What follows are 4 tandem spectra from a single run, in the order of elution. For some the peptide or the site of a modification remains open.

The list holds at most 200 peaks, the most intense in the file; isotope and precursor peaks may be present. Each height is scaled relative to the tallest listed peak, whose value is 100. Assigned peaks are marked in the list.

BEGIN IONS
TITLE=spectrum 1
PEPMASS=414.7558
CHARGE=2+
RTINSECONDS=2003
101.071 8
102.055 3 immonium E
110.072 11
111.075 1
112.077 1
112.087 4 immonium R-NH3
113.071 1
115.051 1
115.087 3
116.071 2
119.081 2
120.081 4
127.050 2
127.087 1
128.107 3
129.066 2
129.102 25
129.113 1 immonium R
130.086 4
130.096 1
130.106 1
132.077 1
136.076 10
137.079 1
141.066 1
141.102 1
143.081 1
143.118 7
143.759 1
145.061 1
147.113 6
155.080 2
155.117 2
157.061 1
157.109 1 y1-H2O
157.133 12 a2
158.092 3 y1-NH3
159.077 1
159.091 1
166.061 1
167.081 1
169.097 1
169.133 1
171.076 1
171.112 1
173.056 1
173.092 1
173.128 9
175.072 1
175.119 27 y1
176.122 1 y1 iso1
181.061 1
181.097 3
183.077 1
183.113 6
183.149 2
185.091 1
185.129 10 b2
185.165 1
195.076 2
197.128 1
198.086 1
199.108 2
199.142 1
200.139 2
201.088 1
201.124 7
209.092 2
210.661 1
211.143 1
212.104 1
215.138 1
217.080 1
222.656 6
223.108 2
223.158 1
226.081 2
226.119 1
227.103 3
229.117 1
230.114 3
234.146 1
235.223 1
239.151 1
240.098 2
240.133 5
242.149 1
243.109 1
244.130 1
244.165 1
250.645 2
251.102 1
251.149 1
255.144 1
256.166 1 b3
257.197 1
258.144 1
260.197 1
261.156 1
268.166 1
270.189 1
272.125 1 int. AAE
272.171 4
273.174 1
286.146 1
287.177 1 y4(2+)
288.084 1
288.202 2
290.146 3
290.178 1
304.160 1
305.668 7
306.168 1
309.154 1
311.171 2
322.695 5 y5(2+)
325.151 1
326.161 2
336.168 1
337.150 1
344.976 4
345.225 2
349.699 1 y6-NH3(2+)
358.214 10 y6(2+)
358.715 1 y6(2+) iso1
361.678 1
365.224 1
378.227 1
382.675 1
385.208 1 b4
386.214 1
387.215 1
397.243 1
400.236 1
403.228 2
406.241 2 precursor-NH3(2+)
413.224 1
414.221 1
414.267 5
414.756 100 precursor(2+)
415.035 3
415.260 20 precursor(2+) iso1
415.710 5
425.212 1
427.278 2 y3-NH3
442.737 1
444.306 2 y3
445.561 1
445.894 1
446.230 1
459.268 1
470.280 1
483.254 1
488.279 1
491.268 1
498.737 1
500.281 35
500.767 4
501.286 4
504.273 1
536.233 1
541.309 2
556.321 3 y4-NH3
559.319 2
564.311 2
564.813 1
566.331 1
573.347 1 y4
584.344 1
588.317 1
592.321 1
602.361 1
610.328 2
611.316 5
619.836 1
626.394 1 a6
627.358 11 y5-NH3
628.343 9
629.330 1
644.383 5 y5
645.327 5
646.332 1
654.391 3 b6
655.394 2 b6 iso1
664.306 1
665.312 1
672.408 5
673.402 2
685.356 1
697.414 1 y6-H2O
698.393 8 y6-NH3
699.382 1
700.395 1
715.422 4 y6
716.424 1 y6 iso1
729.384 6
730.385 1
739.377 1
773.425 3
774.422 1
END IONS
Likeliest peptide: LAAELRR
Confidence in the match: 0.65

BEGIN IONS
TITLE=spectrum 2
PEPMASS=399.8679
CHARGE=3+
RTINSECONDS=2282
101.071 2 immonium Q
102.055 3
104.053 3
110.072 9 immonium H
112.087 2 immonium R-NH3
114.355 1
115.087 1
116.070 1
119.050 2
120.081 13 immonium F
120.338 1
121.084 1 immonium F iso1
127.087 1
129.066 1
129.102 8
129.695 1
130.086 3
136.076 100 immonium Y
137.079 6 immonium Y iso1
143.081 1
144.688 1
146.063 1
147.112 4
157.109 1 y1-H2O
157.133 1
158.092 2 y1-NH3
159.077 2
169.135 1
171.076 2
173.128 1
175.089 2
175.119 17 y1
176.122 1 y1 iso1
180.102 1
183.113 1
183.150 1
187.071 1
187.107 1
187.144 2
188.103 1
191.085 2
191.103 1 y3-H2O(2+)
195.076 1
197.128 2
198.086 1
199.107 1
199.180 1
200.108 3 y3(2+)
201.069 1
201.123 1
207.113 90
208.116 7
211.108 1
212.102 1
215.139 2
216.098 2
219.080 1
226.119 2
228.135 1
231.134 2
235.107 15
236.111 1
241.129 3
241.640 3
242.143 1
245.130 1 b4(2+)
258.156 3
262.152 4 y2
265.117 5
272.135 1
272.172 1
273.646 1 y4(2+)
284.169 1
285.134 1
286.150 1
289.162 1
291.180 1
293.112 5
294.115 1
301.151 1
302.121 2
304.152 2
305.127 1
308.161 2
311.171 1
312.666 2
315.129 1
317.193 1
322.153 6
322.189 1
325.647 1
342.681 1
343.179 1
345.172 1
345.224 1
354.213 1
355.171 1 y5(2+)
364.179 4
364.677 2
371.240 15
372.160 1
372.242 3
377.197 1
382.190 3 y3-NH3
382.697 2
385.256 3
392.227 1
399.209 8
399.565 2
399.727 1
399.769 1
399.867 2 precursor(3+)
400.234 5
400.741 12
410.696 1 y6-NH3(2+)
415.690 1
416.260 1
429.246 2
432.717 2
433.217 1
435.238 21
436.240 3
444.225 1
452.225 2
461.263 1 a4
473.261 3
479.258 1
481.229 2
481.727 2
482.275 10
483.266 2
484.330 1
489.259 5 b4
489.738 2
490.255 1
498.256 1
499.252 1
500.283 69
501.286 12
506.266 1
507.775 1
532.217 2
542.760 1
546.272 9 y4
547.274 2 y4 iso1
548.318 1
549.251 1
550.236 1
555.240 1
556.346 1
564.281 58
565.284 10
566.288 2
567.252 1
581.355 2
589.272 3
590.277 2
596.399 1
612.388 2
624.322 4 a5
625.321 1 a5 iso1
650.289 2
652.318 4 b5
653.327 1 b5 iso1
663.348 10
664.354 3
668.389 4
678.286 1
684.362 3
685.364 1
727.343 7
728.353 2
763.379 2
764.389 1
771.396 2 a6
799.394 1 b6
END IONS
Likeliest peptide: FRGQYFHSR
Confidence in the match: 0.98

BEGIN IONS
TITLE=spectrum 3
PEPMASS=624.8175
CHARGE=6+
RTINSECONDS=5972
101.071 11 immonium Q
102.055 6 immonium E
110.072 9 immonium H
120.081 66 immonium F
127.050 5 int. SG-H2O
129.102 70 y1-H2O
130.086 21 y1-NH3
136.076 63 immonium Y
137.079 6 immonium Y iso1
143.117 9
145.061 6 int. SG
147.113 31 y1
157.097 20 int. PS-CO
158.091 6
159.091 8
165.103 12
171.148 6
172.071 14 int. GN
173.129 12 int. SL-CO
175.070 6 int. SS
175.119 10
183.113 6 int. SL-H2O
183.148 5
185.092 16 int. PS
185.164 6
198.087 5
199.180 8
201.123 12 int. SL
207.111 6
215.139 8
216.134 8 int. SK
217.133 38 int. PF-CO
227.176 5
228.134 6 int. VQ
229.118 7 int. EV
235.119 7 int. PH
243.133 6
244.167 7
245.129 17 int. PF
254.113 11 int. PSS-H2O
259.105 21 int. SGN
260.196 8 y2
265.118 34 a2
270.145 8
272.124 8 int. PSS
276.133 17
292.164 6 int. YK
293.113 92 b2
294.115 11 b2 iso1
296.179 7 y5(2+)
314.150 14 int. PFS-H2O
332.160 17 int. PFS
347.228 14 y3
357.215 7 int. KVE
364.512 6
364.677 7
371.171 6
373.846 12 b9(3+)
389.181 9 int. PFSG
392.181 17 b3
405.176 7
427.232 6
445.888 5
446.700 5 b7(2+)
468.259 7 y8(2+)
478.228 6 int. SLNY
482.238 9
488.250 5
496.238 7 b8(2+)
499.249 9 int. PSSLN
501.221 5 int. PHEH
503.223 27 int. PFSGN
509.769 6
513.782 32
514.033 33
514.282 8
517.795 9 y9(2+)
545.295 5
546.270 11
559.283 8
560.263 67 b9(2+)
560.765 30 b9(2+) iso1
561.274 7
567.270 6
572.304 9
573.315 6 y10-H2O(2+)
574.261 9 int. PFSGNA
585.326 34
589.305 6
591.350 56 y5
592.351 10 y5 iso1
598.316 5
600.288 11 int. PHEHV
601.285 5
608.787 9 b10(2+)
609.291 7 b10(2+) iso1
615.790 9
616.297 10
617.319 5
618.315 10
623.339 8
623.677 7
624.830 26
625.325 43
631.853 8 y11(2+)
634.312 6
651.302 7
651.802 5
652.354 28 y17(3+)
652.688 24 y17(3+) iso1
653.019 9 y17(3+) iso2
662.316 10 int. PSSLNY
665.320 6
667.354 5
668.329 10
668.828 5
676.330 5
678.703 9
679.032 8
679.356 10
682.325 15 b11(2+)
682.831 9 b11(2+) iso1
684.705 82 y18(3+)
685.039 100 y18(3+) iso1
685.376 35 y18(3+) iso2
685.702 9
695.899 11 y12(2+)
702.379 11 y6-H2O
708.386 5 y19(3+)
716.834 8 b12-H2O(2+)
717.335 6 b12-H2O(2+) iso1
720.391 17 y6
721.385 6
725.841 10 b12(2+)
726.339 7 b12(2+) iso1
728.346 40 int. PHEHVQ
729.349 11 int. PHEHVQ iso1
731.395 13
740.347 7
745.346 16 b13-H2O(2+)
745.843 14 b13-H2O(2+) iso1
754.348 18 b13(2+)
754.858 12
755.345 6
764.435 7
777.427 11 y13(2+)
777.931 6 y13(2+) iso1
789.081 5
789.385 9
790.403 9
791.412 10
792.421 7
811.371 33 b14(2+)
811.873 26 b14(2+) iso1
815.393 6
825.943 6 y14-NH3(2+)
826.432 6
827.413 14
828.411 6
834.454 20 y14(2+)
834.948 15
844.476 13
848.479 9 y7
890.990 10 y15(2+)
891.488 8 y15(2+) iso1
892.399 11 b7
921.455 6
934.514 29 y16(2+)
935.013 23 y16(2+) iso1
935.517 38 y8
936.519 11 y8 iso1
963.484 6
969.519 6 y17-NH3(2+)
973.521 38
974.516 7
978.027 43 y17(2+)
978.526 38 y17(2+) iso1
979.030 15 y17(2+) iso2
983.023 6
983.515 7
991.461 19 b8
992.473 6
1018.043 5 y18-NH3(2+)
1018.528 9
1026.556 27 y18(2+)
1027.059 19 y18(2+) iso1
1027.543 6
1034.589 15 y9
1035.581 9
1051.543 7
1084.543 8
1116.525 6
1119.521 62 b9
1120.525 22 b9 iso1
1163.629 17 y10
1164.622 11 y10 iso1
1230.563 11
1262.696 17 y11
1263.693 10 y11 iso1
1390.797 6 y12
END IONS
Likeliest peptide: YEVPHEHVQPFSGNAPSSLNYKVEVSKEPFSIK
Confidence in the match: 0.99

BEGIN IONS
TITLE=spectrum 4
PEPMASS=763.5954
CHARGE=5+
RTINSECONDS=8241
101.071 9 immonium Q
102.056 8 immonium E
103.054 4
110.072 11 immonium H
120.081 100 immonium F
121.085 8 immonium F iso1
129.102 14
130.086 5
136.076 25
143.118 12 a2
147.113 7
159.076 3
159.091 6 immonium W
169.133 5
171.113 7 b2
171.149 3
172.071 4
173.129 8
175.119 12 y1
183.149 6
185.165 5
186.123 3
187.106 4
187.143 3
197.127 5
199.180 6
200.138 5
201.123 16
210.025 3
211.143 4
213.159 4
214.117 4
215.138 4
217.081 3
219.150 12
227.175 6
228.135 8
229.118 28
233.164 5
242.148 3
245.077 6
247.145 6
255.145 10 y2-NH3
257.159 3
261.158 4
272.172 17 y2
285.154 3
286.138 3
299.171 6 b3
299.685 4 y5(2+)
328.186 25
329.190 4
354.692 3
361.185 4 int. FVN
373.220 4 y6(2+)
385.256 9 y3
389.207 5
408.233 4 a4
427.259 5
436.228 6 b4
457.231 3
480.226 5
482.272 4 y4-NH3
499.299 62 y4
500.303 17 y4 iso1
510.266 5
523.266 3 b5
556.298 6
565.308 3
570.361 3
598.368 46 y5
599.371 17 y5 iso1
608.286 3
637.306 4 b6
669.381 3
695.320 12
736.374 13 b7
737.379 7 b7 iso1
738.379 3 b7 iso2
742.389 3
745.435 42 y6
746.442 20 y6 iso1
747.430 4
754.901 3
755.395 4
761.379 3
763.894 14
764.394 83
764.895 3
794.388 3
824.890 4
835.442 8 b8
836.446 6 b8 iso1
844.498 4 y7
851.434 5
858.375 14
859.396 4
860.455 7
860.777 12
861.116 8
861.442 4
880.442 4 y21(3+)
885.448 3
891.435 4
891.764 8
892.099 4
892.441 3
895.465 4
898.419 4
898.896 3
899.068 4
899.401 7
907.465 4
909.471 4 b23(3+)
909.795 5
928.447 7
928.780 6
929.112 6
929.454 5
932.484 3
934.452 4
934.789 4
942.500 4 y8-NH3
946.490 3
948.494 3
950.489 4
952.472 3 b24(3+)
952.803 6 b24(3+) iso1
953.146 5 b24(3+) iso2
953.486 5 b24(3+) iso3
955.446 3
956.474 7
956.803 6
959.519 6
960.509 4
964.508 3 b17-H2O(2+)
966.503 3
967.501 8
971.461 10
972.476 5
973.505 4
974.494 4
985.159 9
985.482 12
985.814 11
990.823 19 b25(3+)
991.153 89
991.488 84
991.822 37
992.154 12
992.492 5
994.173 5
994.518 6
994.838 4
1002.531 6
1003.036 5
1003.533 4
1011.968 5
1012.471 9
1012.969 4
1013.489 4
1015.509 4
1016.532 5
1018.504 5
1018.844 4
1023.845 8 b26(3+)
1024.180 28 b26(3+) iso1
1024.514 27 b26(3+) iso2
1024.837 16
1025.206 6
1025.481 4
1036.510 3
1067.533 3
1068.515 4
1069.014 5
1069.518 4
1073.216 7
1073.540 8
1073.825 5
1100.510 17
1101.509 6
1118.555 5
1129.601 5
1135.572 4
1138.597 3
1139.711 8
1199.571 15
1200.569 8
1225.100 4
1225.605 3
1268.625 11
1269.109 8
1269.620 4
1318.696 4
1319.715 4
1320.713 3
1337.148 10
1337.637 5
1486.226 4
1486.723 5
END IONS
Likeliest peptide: AVQHSNVVINLIGREWETRNFDFEDVFVNIPR
Confidence in the match: 0.99

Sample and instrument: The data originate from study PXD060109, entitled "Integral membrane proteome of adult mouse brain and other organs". Material from Mus musculus was analysed. Recorded for this sample: genotype: wild type; material: intestine; extract: integral membrane fraction (carbonate-extracted); time: adult. Protease for the digest: trypsin.